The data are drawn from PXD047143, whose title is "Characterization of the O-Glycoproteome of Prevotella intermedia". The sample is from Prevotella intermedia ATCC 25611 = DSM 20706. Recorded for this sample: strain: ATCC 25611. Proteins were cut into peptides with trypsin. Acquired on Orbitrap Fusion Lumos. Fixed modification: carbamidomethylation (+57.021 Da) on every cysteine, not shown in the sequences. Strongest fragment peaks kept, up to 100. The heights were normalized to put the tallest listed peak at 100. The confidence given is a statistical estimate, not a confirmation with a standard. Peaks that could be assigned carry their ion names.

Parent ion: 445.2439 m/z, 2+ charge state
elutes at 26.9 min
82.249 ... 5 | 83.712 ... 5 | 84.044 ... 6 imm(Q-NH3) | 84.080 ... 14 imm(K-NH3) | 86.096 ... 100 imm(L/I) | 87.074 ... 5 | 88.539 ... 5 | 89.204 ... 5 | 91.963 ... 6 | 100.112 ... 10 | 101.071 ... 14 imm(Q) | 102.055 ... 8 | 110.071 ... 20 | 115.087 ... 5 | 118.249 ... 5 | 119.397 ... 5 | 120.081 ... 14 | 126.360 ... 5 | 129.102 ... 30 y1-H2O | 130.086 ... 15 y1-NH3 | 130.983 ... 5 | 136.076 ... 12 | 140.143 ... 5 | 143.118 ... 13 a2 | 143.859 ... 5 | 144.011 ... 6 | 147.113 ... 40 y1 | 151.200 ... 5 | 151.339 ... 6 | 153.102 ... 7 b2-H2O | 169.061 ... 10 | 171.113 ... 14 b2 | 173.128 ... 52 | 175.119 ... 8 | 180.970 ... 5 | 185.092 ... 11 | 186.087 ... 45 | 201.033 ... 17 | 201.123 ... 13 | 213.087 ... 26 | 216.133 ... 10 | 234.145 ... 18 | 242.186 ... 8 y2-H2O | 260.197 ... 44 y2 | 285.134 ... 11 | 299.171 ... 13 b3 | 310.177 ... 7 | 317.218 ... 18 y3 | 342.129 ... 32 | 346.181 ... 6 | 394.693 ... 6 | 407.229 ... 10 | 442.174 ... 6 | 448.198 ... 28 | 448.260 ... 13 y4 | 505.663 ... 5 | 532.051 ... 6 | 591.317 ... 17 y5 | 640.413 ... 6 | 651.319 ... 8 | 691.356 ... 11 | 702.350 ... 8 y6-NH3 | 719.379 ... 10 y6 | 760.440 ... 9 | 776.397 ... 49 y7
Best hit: LGQE[Methyl]MGIK, probability 0.90
Modifications: methylation on E4; Elemental formula: C38H68N10O12S; Monoisotopic mass: 888.4739 Da; Mass error: -0.7 ppm; Explained intensity: 46%; Cleavages seen: 7 of 7